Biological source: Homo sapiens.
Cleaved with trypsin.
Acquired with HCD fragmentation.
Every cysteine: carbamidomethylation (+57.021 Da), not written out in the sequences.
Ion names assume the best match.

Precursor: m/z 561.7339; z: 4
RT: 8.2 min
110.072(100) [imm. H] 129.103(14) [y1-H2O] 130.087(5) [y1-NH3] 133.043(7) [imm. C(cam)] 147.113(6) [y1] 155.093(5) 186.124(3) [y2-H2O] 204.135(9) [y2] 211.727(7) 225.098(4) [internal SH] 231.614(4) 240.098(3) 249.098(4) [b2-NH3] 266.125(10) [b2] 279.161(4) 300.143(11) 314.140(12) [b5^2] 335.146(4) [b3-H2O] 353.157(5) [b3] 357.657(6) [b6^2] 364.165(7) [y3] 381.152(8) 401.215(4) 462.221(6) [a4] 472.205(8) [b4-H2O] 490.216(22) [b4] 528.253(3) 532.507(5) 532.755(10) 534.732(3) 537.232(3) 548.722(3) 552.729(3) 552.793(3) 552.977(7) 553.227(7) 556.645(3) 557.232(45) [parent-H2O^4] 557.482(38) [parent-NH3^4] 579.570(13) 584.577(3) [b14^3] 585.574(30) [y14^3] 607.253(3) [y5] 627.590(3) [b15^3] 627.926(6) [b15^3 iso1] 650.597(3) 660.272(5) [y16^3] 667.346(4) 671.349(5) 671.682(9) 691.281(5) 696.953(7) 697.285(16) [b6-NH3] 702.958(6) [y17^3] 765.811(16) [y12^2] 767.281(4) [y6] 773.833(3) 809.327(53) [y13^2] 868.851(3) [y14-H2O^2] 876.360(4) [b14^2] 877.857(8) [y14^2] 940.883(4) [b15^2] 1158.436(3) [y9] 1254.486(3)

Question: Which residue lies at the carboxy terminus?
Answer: Lysine, K.

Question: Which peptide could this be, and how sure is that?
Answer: HQSHHSSERPYMCNECGK
Probability: 99%

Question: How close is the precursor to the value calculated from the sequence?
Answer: The m/z calculates to 561.7336, so the error is +0.4 ppm.

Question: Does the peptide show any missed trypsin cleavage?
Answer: It has none.

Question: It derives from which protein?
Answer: Zinc finger protein 16 (ZNF16, P17020), residues 283 to 300.